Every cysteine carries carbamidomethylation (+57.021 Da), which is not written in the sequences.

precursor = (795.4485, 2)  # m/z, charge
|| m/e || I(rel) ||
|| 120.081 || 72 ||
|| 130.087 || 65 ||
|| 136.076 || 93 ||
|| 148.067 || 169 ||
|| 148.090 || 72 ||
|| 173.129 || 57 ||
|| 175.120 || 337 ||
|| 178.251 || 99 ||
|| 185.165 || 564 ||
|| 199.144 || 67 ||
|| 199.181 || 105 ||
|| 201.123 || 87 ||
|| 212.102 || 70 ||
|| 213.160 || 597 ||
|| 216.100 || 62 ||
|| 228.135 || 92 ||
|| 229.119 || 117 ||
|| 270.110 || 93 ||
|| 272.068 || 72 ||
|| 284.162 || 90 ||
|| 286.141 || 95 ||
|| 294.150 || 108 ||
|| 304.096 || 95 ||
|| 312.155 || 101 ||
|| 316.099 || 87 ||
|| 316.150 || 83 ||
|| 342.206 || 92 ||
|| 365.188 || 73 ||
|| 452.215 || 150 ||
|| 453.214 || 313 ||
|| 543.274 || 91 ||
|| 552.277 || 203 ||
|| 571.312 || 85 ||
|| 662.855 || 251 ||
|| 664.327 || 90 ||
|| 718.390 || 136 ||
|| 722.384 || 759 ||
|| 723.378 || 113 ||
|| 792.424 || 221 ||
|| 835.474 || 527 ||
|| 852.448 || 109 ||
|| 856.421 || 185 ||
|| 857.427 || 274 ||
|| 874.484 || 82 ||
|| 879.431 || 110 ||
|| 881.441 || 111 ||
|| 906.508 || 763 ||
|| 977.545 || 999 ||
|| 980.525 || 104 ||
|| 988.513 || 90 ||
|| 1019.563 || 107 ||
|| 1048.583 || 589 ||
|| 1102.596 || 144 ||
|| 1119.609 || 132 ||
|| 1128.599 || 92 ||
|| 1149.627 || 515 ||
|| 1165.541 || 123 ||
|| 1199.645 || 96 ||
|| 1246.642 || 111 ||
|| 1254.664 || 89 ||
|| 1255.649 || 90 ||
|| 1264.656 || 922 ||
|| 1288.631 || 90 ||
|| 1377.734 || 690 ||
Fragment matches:
immonium Y	136.076
y1	175.120
a2	185.165
internal ID-28	201.123
b2	213.160
internal ID	229.119
internal LID	342.206
y3	453.214
y4	552.277
y6	722.384
y7	835.474
y8	906.508
y9	977.545
y10	1048.583
y11	1149.627
y12-18	1246.642
y12	1264.656
y13	1377.734
First choice: VLIDTAAALGLVYDR
Chance of being right: 0.99
PTMs: none
Monoisotopic mass: 1588.8825 Da
Mass error: -0.0 ppm
Matched intensity: 62%
Backbone bonds with an ion: 11 of 14
Species: Caenorhabditis elegans
Measured neutral mass: 1588.882 Da
Residues whose order the peaks leave open: V1-L2, G10-L11, Y13-D14

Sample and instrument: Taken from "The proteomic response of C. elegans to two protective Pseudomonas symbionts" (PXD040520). Source species: Caenorhabditis elegans. Recorded for this sample: material: whole body; genotype: wild type; treatment: Escherichia coli OP50 (control); time: 12 h post L4 (young adult); medium: peptone-free medium plates. The sample was digested using trypsin. The spectra come from Orbitrap Fusion Lumos, and fragmentation was by HCD.